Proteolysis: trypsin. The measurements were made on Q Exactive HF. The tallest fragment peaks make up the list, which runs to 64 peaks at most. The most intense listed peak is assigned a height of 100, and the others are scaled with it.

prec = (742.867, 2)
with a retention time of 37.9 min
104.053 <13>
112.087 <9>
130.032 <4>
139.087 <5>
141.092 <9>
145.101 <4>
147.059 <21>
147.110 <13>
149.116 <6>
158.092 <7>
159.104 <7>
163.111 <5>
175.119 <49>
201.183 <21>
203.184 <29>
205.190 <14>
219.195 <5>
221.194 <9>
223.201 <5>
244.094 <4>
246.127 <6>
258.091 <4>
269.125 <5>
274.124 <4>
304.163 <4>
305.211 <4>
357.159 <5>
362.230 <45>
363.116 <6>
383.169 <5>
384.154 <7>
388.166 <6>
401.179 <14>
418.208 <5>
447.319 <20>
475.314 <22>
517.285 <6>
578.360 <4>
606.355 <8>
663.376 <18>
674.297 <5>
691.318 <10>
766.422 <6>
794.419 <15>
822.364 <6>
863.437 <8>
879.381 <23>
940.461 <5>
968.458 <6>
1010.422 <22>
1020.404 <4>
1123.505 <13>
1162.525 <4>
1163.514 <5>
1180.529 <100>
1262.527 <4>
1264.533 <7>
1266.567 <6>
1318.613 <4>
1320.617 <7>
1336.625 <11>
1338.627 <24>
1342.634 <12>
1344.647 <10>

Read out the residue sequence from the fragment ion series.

The precursor has m/z 742.867 and charge 2+, which gives a neutral mass of 1483.719 Da.

y-ion ladder, read starting at the C-terminus, from H2O plus a proton (19.018):
y1 175.119: +156.101 = R
y2 304.163: +129.044 = E
y3 418.208: +114.045 = N
y5 691.318: +273.110 = a gap that fits C(+57.02) + L/I, or S + W (order open)
y6 822.364: +131.046 = M
y7 879.381: +57.017 = G
y8 1010.422: +131.041 = M
y9 1123.505: +113.083 = L/I
Gap from the last y ion to MH+: 361.22 = G with the terminal +304.21

b ladder, starting at 1.007 for a proton, read from the N-terminus:
b1 362.230: +361.223 = G with the terminal +304.21
b2 475.314: +113.084 = L/I
b3 606.355: +131.041 = M
b4 663.376: +57.021 = G
b5 794.419: +131.043 = M
b ion 968.458: +174.039 = an unread stretch

Between the cleavages of b 968.458 and y 418.208, by the precursor mass: 99.07 = V

Together the steps give (itraq8)-GLMGM[174.039 Da]VNER, with each open stretch written as its mass. Read L as L or I.

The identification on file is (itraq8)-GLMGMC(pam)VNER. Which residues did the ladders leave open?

- C(pam): calculated 174.046, observed 174.039
Total: 1483.725 Da calculated, 1483.719 Da from the precursor.

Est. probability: 90%
Interpreted peaks: 175.119 -> y1 | 304.163 -> y2 | 418.208 -> y3 | 691.318 -> y5 | 822.364 -> y6 | 879.381 -> y7 | 1010.422 -> y8 | 1123.505 -> y9 | 362.230 -> b1 | 475.314 -> b2 | 606.355 -> b3 | 663.376 -> b4 | 794.419 -> b5 | 968.458 -> b6 | 158.092 -> y1-NH3 | 401.179 -> y3-NH3 | 674.297 -> y5-NH3 | 447.319 -> a2 | 578.360 -> a3 | 766.422 -> a5 | 244.094 -> internal-NE | 246.127 -> internal-C(pam)V-CO | 274.124 -> internal-C(pam)V | 363.116 -> internal-GMC(pam) | 388.166 -> internal-C(pam)VN | 104.053 -> immonium M | 112.087 -> immonium R-NH3 | 305.211 -> intact tag